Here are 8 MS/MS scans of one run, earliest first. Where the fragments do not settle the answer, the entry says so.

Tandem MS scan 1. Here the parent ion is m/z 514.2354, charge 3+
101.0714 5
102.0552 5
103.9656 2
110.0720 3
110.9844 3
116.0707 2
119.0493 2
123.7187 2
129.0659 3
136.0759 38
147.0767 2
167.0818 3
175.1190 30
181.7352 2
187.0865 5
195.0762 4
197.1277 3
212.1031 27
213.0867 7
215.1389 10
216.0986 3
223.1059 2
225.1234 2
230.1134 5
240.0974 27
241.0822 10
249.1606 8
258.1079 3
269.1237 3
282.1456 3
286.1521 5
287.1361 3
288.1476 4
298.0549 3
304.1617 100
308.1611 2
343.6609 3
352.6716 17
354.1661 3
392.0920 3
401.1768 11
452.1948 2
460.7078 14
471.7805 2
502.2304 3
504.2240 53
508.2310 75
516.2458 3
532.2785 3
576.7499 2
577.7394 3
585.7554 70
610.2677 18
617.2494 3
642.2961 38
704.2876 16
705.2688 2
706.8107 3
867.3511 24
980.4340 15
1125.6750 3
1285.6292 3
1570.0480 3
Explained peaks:
| m/z | ion |
|---|---|
| 304.1617 | y_2 |
| 508.2310 | precursor-H2O+++ |
| 585.7554 | y_9++ |
| 504.2240 | y_8++ |
| 136.0759 | imm. Y |
| 642.2961 | y_10++ |
| 175.1190 | y_1 |
| 240.0974 | b_2-H2O |
| 610.2677 | b_10-H2O++ |
| 352.6716 | y_5++ |
| 460.7078 | y_7++ |
| 401.1768 | y_3-H2O |
| 241.0822 | b_2-NH3 |
| 102.0552 | imm. E |
| 230.1134 | a_2 |
| 286.1521 | y_2-H2O |
| 101.0714 | a_1 |
| 288.1476 | y_4++ |
| 354.1661 | b_3-NH3 |
| 258.1079 | b_2 |
| 343.6609 | y_5-H2O++ |
| 287.1361 | y_2-NH3 |
| 516.2458 | b_4-H2O |
| 452.1948 | y_7-NH3++ |
| 576.7499 | y_9-H2O++ |
First choice: QEIYSSEERDER
Est. probability: 99%
Precursor error: +2.7 ppm; Protein match: Transferrin receptor protein 2 (TFR2, Q9UP52); Observed mass: 1539.684 Da

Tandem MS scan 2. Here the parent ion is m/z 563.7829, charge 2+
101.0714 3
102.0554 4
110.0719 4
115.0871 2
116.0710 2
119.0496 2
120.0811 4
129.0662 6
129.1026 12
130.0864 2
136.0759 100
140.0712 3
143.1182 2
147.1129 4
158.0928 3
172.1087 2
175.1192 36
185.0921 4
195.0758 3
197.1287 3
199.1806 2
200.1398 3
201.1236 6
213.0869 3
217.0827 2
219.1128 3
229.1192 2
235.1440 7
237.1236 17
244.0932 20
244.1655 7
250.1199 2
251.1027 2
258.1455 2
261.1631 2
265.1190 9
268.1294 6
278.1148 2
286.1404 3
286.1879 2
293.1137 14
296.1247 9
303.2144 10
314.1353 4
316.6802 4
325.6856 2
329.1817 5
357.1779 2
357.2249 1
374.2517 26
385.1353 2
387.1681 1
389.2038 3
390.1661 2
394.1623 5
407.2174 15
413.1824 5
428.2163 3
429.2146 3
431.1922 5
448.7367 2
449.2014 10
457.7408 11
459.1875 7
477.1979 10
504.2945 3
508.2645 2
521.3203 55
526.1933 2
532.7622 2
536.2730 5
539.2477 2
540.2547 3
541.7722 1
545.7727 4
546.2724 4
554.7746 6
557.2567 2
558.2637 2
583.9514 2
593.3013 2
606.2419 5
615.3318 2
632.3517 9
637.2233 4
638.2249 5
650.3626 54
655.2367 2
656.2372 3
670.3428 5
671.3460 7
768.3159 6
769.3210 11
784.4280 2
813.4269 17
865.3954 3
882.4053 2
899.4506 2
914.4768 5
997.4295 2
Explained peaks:
| m/z | ion |
|---|---|
| 136.0759 | imm. Y |
| 521.3203 | y_4 |
| 650.3626 | y_5 |
| 175.1192 | y_1 |
| 374.2517 | y_3 |
| 813.4269 | y_6 |
| 237.1236 | internal TY-CO |
| 407.2174 | y_6++ |
| 293.1137 | internal YE |
| 457.7408 | y_7++ |
| 303.2144 | y_2 |
| 449.2014 | a_4 |
| 477.1979 | b_4 |
| 265.1190 | internal TY |
| 632.3517 | y_5-H2O |
| 296.1247 | b_3-H2O |
| 459.1875 | b_4-H2O |
| 554.7746 | precursor-H2O++ |
| 606.2419 | b_5 |
| 394.1623 | internal TYE |
| 914.4768 | y_7 |
| 314.1353 | b_3 |
| 120.0811 | imm. F |
| 316.6802 | y_5-H2O++ |
| 102.0554 | imm. E |
| 185.0921 | a_2 |
| 195.0758 | b_2-H2O |
| 504.2945 | y_4-NH3 |
| 219.1128 | internal FA |
| 101.0714 | imm. Q |
| 286.1404 | a_3 |
| 213.0869 | b_2 |
| 200.1398 | internal AK |
| 158.0928 | y_1-NH3 |
| 325.6856 | y_5++ |
| 508.2645 | y_8++ |
| 261.1631 | y_4++ |
| 286.1879 | y_2-NH3 |
| 448.7367 | y_7-H2O++ |
| 357.2249 | y_3-NH3 |
First choice: [Gln->pyro-Glu]-QTTYEFAKR
Est. probability: 99%
Precursor error: +5.1 ppm; Protein match: 17-beta-hydroxysteroid dehydrogenase 13 (HSD17B13, Q7Z5P4); Observed mass: 1125.551 Da

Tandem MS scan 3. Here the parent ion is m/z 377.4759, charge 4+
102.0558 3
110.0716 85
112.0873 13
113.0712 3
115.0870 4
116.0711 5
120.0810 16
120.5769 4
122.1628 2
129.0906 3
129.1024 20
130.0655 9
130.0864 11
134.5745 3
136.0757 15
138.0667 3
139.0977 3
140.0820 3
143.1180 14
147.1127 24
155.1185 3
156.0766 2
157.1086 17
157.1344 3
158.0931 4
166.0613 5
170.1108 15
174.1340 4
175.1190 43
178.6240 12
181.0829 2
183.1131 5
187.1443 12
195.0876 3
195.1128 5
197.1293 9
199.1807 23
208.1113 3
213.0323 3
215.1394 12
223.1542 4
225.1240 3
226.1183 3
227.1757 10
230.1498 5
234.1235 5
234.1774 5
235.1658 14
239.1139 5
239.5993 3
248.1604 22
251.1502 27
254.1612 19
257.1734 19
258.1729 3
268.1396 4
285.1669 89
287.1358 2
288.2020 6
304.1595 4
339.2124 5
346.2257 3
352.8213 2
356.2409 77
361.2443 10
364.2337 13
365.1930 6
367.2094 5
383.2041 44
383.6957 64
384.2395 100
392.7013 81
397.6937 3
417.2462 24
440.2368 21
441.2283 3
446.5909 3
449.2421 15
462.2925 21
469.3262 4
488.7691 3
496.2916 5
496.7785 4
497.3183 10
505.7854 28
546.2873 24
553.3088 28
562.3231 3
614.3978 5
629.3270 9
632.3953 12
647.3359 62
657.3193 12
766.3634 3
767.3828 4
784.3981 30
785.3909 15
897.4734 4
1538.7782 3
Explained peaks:
| m/z | ion |
|---|---|
| 384.2395 | b_3 |
| 285.1669 | b_2 |
| 110.0716 | imm. H |
| 392.7013 | y_6++ |
| 356.2409 | a_3 |
| 383.6957 | y_6-H2O++ |
| 647.3359 | y_5 |
| 175.1190 | y_1 |
| 784.3981 | y_6 |
| 505.7854 | y_8++ |
| 251.1502 | internal LH |
| 546.2873 | y_4 |
| 417.2462 | y_3 |
| 199.1807 | internal IL-CO |
| 440.2368 | y_7-H2O++ |
| 257.1734 | a_2 |
| 157.1086 | y_1-H2O |
| 449.2421 | y_7++ |
| 364.2337 | internal LLH |
| 112.0873 | imm. R-NH3 |
| 227.1757 | internal IL |
| 497.3183 | b_4 |
| 629.3270 | y_5-H2O |
| 239.1139 | internal HT |
| 367.2094 | b_3-NH3 |
| 469.3262 | a_4 |
| 897.4734 | y_7 |
| 158.0931 | y_1-NH3 |
| 496.7785 | y_8-H2O++ |
| 304.1595 | y_2 |
| 223.1542 | internal LH-CO |
| 268.1396 | b_2-NH3 |
| 102.0558 | imm. E |
| 562.3231 | y_9++ |
| 134.5745 | b_2-NH3++ |
| 287.1358 | y_2-NH3 |
First choice: RQVILLHTELER
Est. probability: 99%
Precursor error: +4.4 ppm; Protein match: Dephospho-CoA kinase domain-containing protein (DCAKD, Q8WVC6); Observed mass: 1505.874 Da

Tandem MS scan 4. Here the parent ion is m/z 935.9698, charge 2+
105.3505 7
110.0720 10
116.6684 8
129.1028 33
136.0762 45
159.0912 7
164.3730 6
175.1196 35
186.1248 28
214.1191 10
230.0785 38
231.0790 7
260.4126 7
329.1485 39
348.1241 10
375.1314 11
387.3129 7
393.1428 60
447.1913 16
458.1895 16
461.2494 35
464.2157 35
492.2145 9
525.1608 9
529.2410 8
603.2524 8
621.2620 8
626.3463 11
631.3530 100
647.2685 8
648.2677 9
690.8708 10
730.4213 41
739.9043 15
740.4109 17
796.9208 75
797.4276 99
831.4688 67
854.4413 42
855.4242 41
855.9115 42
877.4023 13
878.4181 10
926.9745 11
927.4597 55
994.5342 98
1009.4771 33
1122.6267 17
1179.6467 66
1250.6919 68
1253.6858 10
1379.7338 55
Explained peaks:
| m/z | ion |
|---|---|
| 631.3530 | y_6 |
| 797.4276 | y_15++ isotope |
| 994.5342 | y_9 |
| 796.9208 | y_15++ |
| 1250.6919 | y_12 |
| 831.4688 | y_8 |
| 1179.6467 | y_11 |
| 393.1428 | b_3 |
| 1379.7338 | y_13 |
| 927.4597 | precursor-NH3++ |
| 136.0762 | imm. Y |
| 854.4413 | y_16++ |
| 730.4213 | y_7 |
| 329.1485 | internal N[Deamidated]NV |
| 230.0785 | internal N[Deamidated]N |
| 175.1196 | y_1 |
| 461.2494 | y_4 |
| 464.2157 | a_4 |
| 186.1248 | internal GK |
| 740.4109 | y_14++ isotope |
| 1122.6267 | y_10 |
| 458.1895 | internal N[Deamidated]NVE |
| 739.9043 | y_14++ |
| 877.4023 | b_8 |
| 375.1314 | b_3-H2O |
| 926.9745 | precursor-H2O++ |
| 214.1191 | internal NV |
| 492.2145 | b_4 |
| 621.2620 | b_5 |
| 603.2524 | b_5-H2O |
First choice: YN[Deamidated]NVEAGKYTVGLGQTR
Est. probability: 70%
Competing matches: YNN[Deamidated]VEAGKYTVGLGQTR (30%)
Localization is not certain.
Protein match: Hydroxymethylglutaryl-CoA synthase, mitochondrial (HMGCS2, P54868); Observed mass: 1869.925 Da

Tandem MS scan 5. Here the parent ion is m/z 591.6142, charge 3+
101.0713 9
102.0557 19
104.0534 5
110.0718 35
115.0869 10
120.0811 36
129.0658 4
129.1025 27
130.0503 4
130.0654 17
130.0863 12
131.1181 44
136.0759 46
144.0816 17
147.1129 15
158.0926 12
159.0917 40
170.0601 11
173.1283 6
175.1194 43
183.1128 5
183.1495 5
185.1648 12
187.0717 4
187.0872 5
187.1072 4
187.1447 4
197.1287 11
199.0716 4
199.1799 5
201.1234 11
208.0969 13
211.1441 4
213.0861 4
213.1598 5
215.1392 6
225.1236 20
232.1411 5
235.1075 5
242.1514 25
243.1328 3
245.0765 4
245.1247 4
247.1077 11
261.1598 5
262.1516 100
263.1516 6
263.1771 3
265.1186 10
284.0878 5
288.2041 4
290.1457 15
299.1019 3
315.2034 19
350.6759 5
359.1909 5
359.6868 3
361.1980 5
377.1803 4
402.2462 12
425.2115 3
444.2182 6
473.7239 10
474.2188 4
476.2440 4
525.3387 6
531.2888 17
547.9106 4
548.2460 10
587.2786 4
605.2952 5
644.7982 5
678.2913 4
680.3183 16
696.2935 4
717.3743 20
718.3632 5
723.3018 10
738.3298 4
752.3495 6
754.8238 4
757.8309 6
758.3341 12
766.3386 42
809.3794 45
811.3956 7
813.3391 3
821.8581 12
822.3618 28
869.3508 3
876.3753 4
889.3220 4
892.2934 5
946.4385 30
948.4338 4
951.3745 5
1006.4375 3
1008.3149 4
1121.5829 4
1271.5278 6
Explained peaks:
| m/z | ion |
|---|---|
| 262.1516 | y_2 |
| 809.3794 | y_7 |
| 175.1194 | y_1 |
| 766.3386 | y_14++ |
| 120.0811 | imm. F |
| 110.0718 | imm. H |
| 946.4385 | y_8 |
| 242.1514 | b_2 |
| 225.1236 | b_2-NH3 |
| 102.0557 | imm. E |
| 680.3183 | y_12++ |
| 158.0926 | y_1-NH3 |
| 821.8581 | y_15-NH3++ |
| 473.7239 | y_8++ |
| 101.0713 | imm. Q |
| 752.3495 | y_6 |
| 757.8309 | y_14-NH3++ |
| 605.2952 | y_5 |
| 644.7982 | y_11++ |
| 476.2440 | y_4 |
| 187.0717 | internal DA |
| 377.1803 | y_3 |
| 587.2786 | y_5-H2O |
| 474.2188 | b_9-NH3++ |
| 245.1247 | y_2-NH3 |
| 696.2935 | b_7-H2O |
First choice: LQGDANN[Deamidated]LHGFEVDSR
Est. probability: 75%
Competing matches: LQGDAN[Deamidated]NLHGFEVDSR (20%)
Localization is not certain.
Protein match: DNA-directed RNA polymerases I, II, and III subunit RPABC3 (POLR2H, P52434); Observed mass: 1771.821 Da

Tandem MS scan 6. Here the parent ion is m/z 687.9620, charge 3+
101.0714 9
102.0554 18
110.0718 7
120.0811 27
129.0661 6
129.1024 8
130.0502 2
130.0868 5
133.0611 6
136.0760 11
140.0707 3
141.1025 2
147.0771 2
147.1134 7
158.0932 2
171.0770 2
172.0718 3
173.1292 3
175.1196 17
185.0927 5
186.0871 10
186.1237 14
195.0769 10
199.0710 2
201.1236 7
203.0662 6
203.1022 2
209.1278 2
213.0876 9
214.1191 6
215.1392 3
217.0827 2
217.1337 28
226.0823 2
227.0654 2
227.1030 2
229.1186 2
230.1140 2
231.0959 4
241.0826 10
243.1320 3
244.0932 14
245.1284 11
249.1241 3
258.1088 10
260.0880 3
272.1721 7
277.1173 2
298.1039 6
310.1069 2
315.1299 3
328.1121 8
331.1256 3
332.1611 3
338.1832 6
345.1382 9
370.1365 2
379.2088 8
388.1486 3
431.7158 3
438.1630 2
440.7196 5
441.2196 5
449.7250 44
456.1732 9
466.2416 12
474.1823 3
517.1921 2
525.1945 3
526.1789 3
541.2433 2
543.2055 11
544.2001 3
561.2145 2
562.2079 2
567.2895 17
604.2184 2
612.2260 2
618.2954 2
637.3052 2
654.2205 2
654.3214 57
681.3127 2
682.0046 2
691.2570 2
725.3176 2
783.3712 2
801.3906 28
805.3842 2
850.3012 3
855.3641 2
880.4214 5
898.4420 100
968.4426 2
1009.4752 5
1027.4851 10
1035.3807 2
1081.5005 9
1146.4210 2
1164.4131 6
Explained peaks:
| m/z | ion |
|---|---|
| 898.4420 | y_8 |
| 654.3214 | y_6 |
| 449.7250 | y_8++ |
| 801.3906 | y_7 |
| 217.1337 | internal PF-CO |
| 120.0811 | imm. F |
| 102.0554 | a_1 |
| 175.1196 | y_1 |
| 567.2895 | y_5 |
| 244.0932 | internal DQ |
| 466.2416 | y_4 |
| 543.2055 | b_5-H2O |
| 245.1284 | internal PF |
| 186.0871 | internal GQ |
| 258.1088 | internal QE |
| 1027.4851 | y_9 |
| 456.1732 | b_4-H2O |
| 345.1382 | internal TDQ |
| 213.0876 | b_2-H2O |
| 101.0714 | imm. Q |
| 328.1121 | b_3-H2O |
| 379.2088 | y_3 |
| 203.0662 | internal SD |
| 1009.4752 | y_9-H2O |
| 441.2196 | y_8-H2O++ isotope |
| 440.7196 | y_8-H2O++ |
| 231.0959 | b_2 |
| 850.3012 | b_8 |
| 315.1299 | internal GQE |
| 388.1486 | internal SDGQ |
| 332.1611 | internal PFS |
| 331.1256 | internal DQS |
| 260.0880 | internal SDG |
| 474.1823 | b_4 |
| 199.0710 | internal TD-H2O |
| 783.3712 | y_7-H2O |
| 1035.3807 | b_10 |
| 1146.4210 | b_11-H2O |
| 217.0827 | internal TD |
| 230.1140 | internal QE-CO |
| 561.2145 | b_5 |
| 158.0932 | y_1-NH3 |
| 203.1022 | a_2 |
| 227.1030 | internal EP |
First choice: ETDQSSSDGQEPFSTSGFR
Est. probability: 99%
Precursor error: +4.0 ppm; Protein match: T-cell activation inhibitor, mitochondrial (TCAIM, Q8N3R3); Observed mass: 2060.864 Da

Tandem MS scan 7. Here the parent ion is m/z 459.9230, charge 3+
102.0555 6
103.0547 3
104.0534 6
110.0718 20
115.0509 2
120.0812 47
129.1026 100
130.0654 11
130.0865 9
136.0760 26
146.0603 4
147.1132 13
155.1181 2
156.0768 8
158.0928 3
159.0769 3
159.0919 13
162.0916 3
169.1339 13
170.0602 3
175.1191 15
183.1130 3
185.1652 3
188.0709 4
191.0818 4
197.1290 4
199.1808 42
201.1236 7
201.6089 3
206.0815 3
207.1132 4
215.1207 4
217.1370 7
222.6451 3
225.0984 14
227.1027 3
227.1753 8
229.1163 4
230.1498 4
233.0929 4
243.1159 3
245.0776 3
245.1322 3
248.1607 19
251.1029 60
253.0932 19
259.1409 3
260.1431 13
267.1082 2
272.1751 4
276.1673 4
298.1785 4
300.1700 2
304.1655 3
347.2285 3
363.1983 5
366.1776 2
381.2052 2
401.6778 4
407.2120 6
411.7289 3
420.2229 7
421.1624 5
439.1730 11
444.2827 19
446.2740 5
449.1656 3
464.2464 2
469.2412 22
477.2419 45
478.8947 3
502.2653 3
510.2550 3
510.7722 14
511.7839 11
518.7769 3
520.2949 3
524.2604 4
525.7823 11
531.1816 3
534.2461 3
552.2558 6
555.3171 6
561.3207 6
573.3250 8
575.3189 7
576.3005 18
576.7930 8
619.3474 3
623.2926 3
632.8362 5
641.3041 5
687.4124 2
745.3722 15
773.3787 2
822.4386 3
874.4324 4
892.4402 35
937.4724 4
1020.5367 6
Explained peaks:
| m/z | ion |
|---|---|
| 129.1026 | y_1-H2O |
| 120.0812 | imm. F |
| 199.1808 | a_2 |
| 892.4402 | y_8 |
| 444.2827 | y_4 |
| 248.1607 | y_2 |
| 745.3722 | y_7 |
| 510.7722 | y_9++ |
| 147.1132 | y_1 |
| 130.0865 | y_1-NH3 |
| 227.1753 | b_2 |
| 573.3250 | y_5 |
| 104.0534 | imm. M |
| 1020.5367 | y_9 |
| 102.0555 | imm. E |
| 555.3171 | y_5-H2O |
| 407.2120 | internal MKF |
| 632.8362 | y_11++ |
| 230.1498 | y_2-H2O |
| 874.4324 | y_8-H2O |
| 298.1785 | internal PVT |
| 520.2949 | internal LMKF |
| 222.6451 | y_4++ |
| 347.2285 | y_3 |
| 449.1656 | internal FGDE |
First choice: LLMKFGDEPVTK
Est. probability: 99%
Precursor error: +7.1 ppm; Protein match: Acetyl-coenzyme A synthetase, cytoplasmic (ACSS2, Q9NR19); Observed mass: 1376.747 Da

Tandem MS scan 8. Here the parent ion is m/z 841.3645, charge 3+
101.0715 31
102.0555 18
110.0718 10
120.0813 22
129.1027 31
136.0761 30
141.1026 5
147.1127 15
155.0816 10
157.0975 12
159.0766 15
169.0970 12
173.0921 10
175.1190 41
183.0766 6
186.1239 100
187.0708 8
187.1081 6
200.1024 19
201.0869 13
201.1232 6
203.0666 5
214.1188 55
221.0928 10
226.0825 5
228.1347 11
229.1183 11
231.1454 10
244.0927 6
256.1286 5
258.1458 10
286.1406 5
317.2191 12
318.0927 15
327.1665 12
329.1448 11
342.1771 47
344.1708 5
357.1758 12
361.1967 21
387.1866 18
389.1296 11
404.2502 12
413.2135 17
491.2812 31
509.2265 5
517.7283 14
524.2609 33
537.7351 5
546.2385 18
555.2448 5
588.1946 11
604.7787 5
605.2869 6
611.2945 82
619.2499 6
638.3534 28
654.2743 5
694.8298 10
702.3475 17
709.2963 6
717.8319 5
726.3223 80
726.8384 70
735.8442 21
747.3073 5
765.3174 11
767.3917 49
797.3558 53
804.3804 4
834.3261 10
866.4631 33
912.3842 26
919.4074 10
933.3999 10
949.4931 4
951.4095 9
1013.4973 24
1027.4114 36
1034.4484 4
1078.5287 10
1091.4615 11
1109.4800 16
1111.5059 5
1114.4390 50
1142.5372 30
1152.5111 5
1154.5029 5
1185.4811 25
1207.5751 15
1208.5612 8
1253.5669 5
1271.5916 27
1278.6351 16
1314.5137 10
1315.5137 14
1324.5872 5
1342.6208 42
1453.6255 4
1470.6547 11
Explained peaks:
| m/z | ion |
|---|---|
| 611.2945 | y_4 |
| 726.3223 | y_5 |
| 797.3558 | y_6 |
| 1114.4390 | y_9 |
| 175.1190 | y_1 |
| 1027.4114 | y_8 |
| 524.2609 | y_3 |
| 101.0715 | imm. Q |
| 136.0761 | imm. Y |
| 912.3842 | y_7 |
| 1185.4811 | y_10 |
| 361.1967 | y_2 |
| 387.1866 | internal TGVE |
| 102.0555 | imm. E |
| 1109.4800 | b_12 |
| 318.0927 | internal SDD |
| 1315.5137 | y_11 isotope |
| 357.1758 | internal GVEA |
| 765.3174 | b_8 |
| 1091.4615 | b_12-H2O |
| 389.1296 | internal ASDD |
| 933.3999 | b_10-H2O |
| 834.3261 | b_9-H2O |
| 1314.5137 | y_11 |
| 221.0928 | b_2 |
| 258.1458 | internal VTG |
| 951.4095 | b_10 |
| 1208.5612 | b_13 |
| 709.2963 | y_5-NH3 |
| 619.2499 | b_7-H2O |
| 286.1406 | internal GVE |
| 344.1708 | y_2-NH3 |
| 747.3073 | b_8-H2O |
| 1034.4484 | b_11-H2O |
First choice: YGSGSGQQSVTGVEASDDAN[Deamidated]SYWR
Est. probability: 99%
Precursor error: +3.5 ppm; Protein match: Stromal cell-derived factor 2-like protein 1 (SDF2L1, Q9HCN8); Observed mass: 2521.072 Da

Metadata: The sample was prepared from Homo sapiens. Conditions of this sample: method: Q Exactive, LC-MS/MS. The proteins were cleaved with trypsin. For these spectra the fragmentation method was HCD.